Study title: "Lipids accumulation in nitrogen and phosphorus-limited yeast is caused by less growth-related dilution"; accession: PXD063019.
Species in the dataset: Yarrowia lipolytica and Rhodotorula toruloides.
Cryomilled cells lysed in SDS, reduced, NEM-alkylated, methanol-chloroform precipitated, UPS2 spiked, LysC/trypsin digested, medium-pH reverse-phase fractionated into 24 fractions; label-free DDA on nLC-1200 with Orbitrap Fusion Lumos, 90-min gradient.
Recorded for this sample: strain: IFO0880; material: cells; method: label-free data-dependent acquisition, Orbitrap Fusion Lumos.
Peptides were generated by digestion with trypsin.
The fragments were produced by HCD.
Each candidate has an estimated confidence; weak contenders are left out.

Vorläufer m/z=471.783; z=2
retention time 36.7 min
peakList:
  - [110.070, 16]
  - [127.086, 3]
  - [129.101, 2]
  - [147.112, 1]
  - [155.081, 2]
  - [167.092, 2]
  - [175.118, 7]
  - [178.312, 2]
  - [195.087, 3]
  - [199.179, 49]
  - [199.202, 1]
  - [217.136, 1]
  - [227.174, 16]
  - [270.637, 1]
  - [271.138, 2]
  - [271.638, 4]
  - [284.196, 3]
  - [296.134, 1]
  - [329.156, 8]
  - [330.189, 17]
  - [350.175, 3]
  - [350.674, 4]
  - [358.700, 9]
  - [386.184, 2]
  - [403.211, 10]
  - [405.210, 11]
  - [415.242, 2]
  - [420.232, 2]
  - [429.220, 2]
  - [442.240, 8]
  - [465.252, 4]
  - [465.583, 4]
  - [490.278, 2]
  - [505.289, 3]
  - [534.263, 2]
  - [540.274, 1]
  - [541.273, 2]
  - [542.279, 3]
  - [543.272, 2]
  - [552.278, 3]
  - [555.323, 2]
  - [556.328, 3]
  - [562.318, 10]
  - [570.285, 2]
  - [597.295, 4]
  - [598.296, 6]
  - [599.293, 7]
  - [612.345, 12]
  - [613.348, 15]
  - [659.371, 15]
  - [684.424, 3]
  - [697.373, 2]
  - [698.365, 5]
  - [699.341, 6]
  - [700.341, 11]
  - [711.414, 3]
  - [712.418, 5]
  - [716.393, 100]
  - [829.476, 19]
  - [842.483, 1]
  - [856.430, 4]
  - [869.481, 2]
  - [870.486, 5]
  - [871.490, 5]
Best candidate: ILGPGGSTLK (firm)
Elemental formula: C42H75N11O13; Calculated monoisotopic mass: 941.5546 Da; Intensity explained: 53%; Residues the ladder does not order: G5-L9
Ions assigned:
127.086 internal-GP-CO
129.101 y1-H2O+
147.112 y1+
155.081 internal-GP
199.179 a2+
227.174 b2+
284.196 b3+
330.189 y7++
358.700 y8++
415.242 y9++
562.318 y6+
659.371 y7+
716.393 y8+
829.476 y9+
Apparently also in the isolation window: RGDILGVTGHPMR (3+, m/z 470.25): y1+ 175.118, b3+ 329.156, y3+ 403.211, b4+ 442.240, y4+ 540.274, b5+ 555.323, y5+ 597.295, b6+ 612.345, b7+ 711.414, b9+ 869.481